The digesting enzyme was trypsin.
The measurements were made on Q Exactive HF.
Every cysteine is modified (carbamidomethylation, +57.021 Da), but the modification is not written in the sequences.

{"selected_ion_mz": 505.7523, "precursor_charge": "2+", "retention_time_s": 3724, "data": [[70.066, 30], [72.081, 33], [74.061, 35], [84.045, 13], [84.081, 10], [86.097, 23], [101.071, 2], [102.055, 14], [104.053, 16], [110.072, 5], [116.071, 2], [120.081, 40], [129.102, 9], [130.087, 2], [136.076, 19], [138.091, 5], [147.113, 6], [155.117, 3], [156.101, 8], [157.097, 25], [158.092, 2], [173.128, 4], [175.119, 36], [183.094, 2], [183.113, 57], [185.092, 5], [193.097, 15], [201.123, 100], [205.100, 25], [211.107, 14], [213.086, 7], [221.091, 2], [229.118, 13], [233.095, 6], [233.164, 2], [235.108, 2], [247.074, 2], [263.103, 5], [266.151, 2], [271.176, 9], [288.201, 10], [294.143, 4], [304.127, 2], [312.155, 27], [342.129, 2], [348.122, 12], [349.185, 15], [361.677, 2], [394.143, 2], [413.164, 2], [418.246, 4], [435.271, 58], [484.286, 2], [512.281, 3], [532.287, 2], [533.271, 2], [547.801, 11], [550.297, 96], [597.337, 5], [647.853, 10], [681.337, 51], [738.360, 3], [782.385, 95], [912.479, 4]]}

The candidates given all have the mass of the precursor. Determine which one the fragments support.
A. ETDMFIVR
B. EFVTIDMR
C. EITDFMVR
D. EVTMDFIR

Best fit: D

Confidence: 99%
Annotation:
201.123 a2
550.297 y4
782.385 y6
435.271 y3
681.337 y5
120.081 Imm-F
175.119 y1
74.061 Imm-T
72.081 Imm-V
312.155 b3-H2O
205.100 internal TM-CO
86.097 Imm-L/I
104.053 Imm-M
211.107 b2-H2O
102.055 a1
229.118 b2
84.045 Imm-E-H2O
348.122 internal TMD
288.201 y2
271.176 y2-NH3
233.095 internal TM
263.103 internal DF
418.246 y3-NH3
235.108 internal DF-CO
247.074 internal MD
158.092 y1-NH3
394.143 internal MDF
533.271 y4-NH3
532.287 y4-H2O